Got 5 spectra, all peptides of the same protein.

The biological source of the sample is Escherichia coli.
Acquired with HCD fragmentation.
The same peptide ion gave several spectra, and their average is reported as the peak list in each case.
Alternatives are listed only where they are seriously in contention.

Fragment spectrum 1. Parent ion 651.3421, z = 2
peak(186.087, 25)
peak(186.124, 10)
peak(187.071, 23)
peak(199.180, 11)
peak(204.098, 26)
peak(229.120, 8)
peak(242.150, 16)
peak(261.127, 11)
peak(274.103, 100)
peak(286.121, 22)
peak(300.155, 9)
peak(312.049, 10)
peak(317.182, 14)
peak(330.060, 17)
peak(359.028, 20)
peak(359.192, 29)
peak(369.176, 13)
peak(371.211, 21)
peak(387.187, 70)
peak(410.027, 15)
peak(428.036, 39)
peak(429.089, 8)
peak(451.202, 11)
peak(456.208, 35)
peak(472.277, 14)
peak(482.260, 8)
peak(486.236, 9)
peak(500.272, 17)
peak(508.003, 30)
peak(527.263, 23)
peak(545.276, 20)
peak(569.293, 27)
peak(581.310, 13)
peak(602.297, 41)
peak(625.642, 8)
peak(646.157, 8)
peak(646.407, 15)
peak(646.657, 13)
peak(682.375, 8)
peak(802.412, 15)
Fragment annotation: 186.087: y2-H2O, 187.071: y2-NH3, 204.098: y2, 229.120: int DL, 242.150: int LQ, 274.103: b3, 286.121: int GPM, 300.155: y3-NH3, 317.182: y3, 359.192: a4, 369.176: b4-H2O, 387.187: b4, 472.277: a5, 482.260: b5-H2O, 500.272: b5, 545.276: y5, 569.293: b6-H2O, 602.297: y6, 682.375: b7-H2O, 802.412: y8
Assignment: SADLISIGPMLQG, 99%

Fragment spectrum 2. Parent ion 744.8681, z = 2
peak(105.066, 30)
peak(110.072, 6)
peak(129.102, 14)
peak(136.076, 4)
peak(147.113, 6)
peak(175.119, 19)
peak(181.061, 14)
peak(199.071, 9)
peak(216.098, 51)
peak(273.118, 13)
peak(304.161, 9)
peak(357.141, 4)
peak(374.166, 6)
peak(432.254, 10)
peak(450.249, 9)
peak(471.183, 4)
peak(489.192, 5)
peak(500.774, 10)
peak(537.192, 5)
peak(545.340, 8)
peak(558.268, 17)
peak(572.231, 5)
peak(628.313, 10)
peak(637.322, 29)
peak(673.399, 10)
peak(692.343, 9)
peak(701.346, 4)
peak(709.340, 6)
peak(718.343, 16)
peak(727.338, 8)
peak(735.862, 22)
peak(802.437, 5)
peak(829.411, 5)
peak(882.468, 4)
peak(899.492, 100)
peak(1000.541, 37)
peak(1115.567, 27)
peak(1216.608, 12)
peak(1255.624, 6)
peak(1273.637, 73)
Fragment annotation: 175.119: y1, 199.071: b2-NH3, 216.098: b2, 273.118: b3, 304.161: y2, 357.141: b4-NH3, 374.166: b4, 432.254: y3, 450.249: y7^2, 471.183: b5-H2O, 489.192: b5, 500.774: y8^2, 545.340: y4, 572.231: b6-H2O, 628.313: y11-H2O^2, 637.322: y11^2, 673.399: y5, 692.343: y12-H2O^2, 701.346: y12^2, 735.862: precursor-H2O^2, 802.437: y6, 882.468: y7-NH3, 899.492: y7, 1000.541: y8, 1115.567: y9, 1216.608: y10, 1255.624: y11-H2O, 1273.637: y11
Assignment: SQGTDTPEQLKER, 99%

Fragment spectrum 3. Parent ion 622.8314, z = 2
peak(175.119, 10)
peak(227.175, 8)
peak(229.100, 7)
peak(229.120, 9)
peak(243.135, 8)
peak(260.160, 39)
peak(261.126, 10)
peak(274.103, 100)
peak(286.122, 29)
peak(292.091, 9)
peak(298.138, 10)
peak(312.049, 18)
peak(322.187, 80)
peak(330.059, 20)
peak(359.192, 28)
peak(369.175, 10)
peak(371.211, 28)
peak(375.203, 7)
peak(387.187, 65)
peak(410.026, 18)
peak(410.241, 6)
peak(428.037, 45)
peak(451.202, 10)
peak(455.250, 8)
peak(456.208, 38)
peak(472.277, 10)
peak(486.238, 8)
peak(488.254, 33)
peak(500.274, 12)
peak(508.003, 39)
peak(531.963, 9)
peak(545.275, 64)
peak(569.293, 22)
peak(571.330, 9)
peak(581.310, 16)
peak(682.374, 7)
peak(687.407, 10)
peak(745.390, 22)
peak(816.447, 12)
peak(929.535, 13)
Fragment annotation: 227.175: int LI, 229.100: int PM, 229.120: int DL, 243.135: y2-NH3, 260.160: y2, 274.103: b3, 286.122: int GPM, 359.192: a4, 369.175: b4-H2O, 387.187: b4, 472.277: a5, 488.254: y4, 500.274: b5, 545.275: y5, 569.293: b6-H2O, 682.374: b7-H2O, 745.390: y7
Assignment: SADLISIGPMLQ, 99%

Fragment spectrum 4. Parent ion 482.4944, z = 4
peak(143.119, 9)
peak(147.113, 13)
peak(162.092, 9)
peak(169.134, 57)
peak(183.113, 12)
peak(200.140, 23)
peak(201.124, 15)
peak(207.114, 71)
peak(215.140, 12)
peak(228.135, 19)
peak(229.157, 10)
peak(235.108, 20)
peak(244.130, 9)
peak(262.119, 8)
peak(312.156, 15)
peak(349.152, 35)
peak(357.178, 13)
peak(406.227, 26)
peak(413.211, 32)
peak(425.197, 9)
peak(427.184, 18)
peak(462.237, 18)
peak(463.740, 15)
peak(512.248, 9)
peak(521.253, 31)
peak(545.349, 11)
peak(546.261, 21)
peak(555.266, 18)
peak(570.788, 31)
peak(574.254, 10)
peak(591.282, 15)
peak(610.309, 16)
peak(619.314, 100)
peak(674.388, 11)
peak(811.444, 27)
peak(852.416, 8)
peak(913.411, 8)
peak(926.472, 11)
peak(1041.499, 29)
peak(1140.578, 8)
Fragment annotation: 147.113: y1, 200.140: int NL-CO, 207.114: a2, 228.135: int NL, 235.108: b2, 262.119: int FN, 312.156: int PVD, 349.152: b3, 357.178: int NLE, 406.227: y6^2, 413.211: y10^3, 427.184: int PVDD, 462.237: b4, 463.740: y7^2, 512.248: y8-H2O^2, 521.253: y8^2, 570.788: y9^2, 574.254: b5-NH3, 591.282: b5, 610.309: y10-H2O^2, 619.314: y10^2, 674.388: y5, 811.444: y6, 926.472: y7, 1041.499: y8, 1140.578: y9
Assignment: SFNLEVPVDDHERIEK, 99%

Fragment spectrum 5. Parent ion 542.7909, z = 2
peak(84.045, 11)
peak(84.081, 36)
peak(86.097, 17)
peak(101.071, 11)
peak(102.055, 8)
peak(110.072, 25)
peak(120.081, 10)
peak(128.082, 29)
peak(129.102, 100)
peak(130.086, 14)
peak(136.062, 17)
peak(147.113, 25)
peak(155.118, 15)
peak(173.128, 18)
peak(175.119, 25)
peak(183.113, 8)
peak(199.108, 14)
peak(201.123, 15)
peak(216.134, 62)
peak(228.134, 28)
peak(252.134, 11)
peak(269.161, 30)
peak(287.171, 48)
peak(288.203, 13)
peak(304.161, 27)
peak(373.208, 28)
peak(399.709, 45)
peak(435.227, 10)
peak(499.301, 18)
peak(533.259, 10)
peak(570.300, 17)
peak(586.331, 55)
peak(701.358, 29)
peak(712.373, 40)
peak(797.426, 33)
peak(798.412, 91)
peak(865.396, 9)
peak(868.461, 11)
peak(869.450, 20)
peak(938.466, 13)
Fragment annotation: 84.081: immonium K-NH3, 175.119: y1, 199.108: b2-NH3, 216.134: b2, 228.134: int VAG, 269.161: b3-H2O, 287.171: b3, 399.709: y8^2, 435.227: y9^2, 499.301: y5, 586.331: y6, 701.358: y7, 798.412: y8, 869.450: y9
Assignment: SKAPN[Deamidated]SPVAGR, 99%

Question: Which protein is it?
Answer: Phosphate acetyltransferase (pta, P0A9M8).

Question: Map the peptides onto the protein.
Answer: SQGTDTPEQLKER (139-151), SFNLEVPVDDHERIEK (345-360), SKAPNSPVAGR (638-648), SADLISIGPMLQ (670-681), SADLISIGPMLQG (670-682).

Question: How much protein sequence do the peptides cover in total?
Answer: 53 of 714 residues (7%).